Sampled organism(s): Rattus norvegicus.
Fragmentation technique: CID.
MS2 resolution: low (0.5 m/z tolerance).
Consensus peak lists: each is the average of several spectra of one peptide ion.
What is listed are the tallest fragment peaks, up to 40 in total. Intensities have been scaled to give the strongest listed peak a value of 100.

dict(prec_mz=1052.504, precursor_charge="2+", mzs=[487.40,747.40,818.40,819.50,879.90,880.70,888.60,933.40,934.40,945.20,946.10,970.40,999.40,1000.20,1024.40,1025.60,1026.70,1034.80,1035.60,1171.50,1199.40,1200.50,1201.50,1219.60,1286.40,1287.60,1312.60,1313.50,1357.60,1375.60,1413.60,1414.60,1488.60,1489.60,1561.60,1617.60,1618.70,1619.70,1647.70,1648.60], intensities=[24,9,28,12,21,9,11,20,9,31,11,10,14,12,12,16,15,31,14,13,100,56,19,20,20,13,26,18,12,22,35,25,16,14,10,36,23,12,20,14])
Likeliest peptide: SQLQSFTIHEDAMEGPSVK (prob. 99%)
Monoisotopic mass: 2102.9943 Da; Intensity explained: 72%; Order taken from the database: S1-Q2, S5-F6, H9-E10, G15-K19
Peak annotations:
487.40,y5
747.40,y7
818.40,y8
819.50,y8 13C
888.60,y16 2+
933.40,y9
934.40,y9 13C
945.20,y17 2+
1024.40,b9-H2O
1171.50,b10
1199.40,y11
1200.50,y11 13C
1286.40,b11
1287.60,b11 13C
1312.60,y12
1313.50,y12 13C
1357.60,b12
1413.60,y13
1414.60,y13 13C
1488.60,b13
1489.60,b13 13C
1617.60,b14
1618.70,b14 13C
1647.70,y15
1648.60,y15 13C